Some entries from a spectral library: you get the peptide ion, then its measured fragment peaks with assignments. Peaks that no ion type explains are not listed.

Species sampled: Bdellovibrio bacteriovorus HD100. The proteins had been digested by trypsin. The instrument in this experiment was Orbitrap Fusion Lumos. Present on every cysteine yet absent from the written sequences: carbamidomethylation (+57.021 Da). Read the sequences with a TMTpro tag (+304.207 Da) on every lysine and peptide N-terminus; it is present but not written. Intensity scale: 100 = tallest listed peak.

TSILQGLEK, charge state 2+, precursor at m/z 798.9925
```
- [305.214]=43.34 tag ion
- [406.262]=48.43 b1
- [451.320]=89.00 y1
- [493.293]=55.35 b2
- [578.383]=36.71 a3
- [580.363]=52.91 y2
- [606.377]=83.25 b3
- [719.461]=82.67 b4
- [750.468]=100.00 y4
- [789.989]=28.86 precursor-H2O++
- [847.519]=73.53 b5
- [861.494]=28.66 y5-NH3
- [878.526]=48.22 y5
- [904.539]=51.46 b6
- [991.607]=56.81 y6
- [1017.630]=39.55 b7
- [1146.670]=45.12 b8
- [1191.723]=27.57 y8
```
Confidence in the match: 0.99